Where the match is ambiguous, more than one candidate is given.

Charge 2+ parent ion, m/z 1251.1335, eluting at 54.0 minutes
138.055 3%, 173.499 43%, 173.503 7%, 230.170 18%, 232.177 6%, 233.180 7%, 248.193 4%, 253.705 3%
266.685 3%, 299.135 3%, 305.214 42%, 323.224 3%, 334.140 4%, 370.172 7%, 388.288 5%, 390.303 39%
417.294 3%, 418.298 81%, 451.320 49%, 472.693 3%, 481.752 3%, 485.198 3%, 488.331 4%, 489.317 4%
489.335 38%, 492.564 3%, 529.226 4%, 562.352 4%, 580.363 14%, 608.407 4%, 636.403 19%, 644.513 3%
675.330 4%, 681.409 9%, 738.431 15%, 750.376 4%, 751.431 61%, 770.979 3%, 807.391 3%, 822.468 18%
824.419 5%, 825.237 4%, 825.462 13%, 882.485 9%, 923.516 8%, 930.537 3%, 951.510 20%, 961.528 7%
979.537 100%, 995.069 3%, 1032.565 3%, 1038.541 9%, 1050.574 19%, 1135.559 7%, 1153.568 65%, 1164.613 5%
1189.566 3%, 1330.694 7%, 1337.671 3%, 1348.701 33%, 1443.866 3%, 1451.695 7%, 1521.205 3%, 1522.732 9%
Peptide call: (+304.21)-IAFDAESDPSNAPGSGTEK(+304.21)
Certainty: 0.99
Close rivals: nothing close
Chemical formula: C95[13C]14H171N23[15N]4O39 | Calculated mass: 2500.2579 Da | Intensity explained: 81% | Cleavages seen: 17 of 18 | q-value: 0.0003 | Protein: Engulfment and cell motility 2 (Elmo2, A0A8I6G6K9) | Organism: Rattus norvegicus | Observed mass: 2500.252 Da | Order not shown by the fragments: P9-S10
Labelled peaks:
- int PSN, 299.135
- whole tag, 305.214
- int AFD, 334.140
- int PSNA, 370.172
- a1, 390.303
- b1, 418.298
- y1, 451.320
- b2, 489.335
- int PGSGTE, 529.226
- y2-H2O, 562.352
- y2, 580.363
- a3, 608.407
- b3, 636.403
- y3, 681.409
- y4, 738.431
- b4, 751.431
- b5, 822.468
- y5, 825.462
- y6, 882.485
- a6, 923.516
- b6, 951.510
- y7-H2O, 961.528
- y7, 979.537
- y8-H2O, 1032.565
- b7, 1038.541
- y8, 1050.574
- b8-H2O, 1135.559
- b8, 1153.568
- y9, 1164.613
- y11-H2O, 1330.694
- y11, 1348.701
- b11, 1451.695
- b12, 1522.732

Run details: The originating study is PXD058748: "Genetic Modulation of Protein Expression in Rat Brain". Sampled organism(s): Rattus norvegicus. Conditions of this sample: material: whole brain. Protein digestion was performed with trypsin. Recorded with HCD fragmentation (instrument: Orbitrap Fusion).